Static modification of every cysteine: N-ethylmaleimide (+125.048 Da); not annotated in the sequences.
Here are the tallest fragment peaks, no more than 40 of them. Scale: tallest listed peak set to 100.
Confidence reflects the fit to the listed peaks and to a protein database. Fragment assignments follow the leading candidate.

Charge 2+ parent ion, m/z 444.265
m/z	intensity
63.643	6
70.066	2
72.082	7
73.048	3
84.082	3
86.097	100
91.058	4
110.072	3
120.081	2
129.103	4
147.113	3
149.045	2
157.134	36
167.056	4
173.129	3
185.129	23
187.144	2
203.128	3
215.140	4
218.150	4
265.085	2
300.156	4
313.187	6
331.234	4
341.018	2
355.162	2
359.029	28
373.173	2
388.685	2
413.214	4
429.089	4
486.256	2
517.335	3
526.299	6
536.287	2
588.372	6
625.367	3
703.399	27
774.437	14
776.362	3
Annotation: 147.113 (y1+) | 218.150 (y2+) | 331.234 (y3+) | 517.335 (y5+) | 588.372 (y6+) | 703.399 (y7+) | 774.437 (y8+) | 185.129 (b2+) | 300.156 (b3+) | 129.103 (y1-H2O+) | 157.134 (a2+) | 373.173 (int DASV) | 72.082 (imm. V) | 84.082 (imm. K-NH3) | 86.097 (imm. L/I)
Proposed peptide: LADASVLAK
Estimated confidence: 0.99
Other possibilities: -
Calculated mass: 886.5124 Da | Explained intensity: 70% | Cleavages seen: 7 of 8 | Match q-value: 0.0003 | Residues whose order the peaks leave open: S5-V6

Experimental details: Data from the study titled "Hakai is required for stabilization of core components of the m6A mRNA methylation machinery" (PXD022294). The sample analysed here came from Drosophila melanogaster. Proteins were proteolysed with trypsin. Instrument: Q Exactive Plus, HCD.